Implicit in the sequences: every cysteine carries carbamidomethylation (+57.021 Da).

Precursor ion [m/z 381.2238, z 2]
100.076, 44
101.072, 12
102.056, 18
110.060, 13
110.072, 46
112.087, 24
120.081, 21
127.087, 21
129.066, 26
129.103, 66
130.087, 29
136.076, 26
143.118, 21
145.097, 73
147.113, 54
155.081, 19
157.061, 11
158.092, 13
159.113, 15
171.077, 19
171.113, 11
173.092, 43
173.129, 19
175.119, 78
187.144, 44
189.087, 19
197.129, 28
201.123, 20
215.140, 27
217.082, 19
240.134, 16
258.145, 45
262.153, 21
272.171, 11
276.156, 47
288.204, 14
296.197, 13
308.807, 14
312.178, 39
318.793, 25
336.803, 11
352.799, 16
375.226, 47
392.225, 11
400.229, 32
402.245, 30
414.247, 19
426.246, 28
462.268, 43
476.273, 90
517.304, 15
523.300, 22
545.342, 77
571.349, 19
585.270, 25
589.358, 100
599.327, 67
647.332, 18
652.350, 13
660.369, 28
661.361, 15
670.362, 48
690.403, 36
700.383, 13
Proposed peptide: ATLTVEK
Confidence: very strong
Modified residues: none
Molecular formula: C33H60N8O12
Matched intensity: 35%
Backbone bonds with an ion: 6 of 6
Residues whose order the peaks leave open: none
Identified fragments:
imm E: 102.056
y1-H2O: 129.103
y1-NH3: 130.087
a2: 145.097
y1: 147.113
b2-H2O: 155.081
b2: 173.092
y2-H2O: 258.145
y2: 276.156
y3: 375.226
y4: 476.273
y5-H2O: 571.349
y5: 589.358
y6: 690.403

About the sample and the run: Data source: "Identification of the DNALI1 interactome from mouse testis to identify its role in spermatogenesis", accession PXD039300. Species of origin: Mus musculus. Sample conditions: material: testis; genotype: Dnali1 knockout; treatment: anti-DNALI1 immunoprecipitation; extract: anti-DNALI1 immunoprecipitate; method: Orbitrap Fusion HCD DDA. Proteins were subjected to digestion with trypsin. Fragment m/z values are singly charged equivalents where a charge could be assigned, and as recorded otherwise.